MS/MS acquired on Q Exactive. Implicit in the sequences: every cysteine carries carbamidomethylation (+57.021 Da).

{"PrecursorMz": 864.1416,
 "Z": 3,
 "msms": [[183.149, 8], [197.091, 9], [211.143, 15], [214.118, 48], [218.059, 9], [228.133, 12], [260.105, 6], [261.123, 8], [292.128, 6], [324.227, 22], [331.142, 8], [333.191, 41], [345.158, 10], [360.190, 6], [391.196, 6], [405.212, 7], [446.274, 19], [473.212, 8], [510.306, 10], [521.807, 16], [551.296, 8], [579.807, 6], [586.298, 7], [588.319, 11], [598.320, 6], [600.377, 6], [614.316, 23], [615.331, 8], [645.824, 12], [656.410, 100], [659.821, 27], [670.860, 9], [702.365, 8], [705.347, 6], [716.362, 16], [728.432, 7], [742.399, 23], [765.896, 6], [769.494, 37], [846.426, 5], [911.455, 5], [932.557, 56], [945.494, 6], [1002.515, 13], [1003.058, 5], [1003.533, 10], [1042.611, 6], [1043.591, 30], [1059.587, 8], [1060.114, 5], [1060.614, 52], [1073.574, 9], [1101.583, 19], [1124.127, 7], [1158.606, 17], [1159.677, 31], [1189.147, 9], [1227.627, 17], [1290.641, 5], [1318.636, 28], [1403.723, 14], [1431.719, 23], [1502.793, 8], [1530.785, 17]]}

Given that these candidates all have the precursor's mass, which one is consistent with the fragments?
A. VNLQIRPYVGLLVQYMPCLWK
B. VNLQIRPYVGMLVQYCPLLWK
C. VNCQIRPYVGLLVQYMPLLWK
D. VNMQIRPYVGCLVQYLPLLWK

Answer: D (VNMQIRPYVGCLVQYLPLLWK).

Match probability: 0.99
Assigned peaks: internal LP-CO at 183.149; b2-NH3 at 197.091; internal LP at 211.143; b2 at 214.118; internal GC at 218.059; internal VQ at 228.133; internal MQ at 260.105; internal PY at 261.123; internal QY at 292.128; internal LPL at 324.227; internal GCL at 331.142; y2 at 333.191; b3 at 345.158; internal PYV at 360.190; internal VQY at 391.196; internal QYL at 405.212; y3 at 446.274; b4 at 473.212; internal PLLW at 510.306; b9++ at 551.296; b10++ at 579.807; b5 at 586.298; y5 at 656.410; b11++ at 659.821; b12++ at 716.362; b6 at 742.399; b13++ at 765.896; y6 at 769.494; b15++ at 911.455; y7 at 932.557; b8 at 1002.515; y16++ at 1003.058; b8 M+1 at 1003.533; y8-NH3 at 1043.591; y17++ at 1059.587; y8 at 1060.614; a9 at 1073.574; b9 at 1101.583; b10 at 1158.606; y9 at 1159.677; y19++ at 1189.147; a11 at 1290.641; b11 at 1318.636; a12 at 1403.723; b12 at 1431.719; a13 at 1502.793; b13 at 1530.785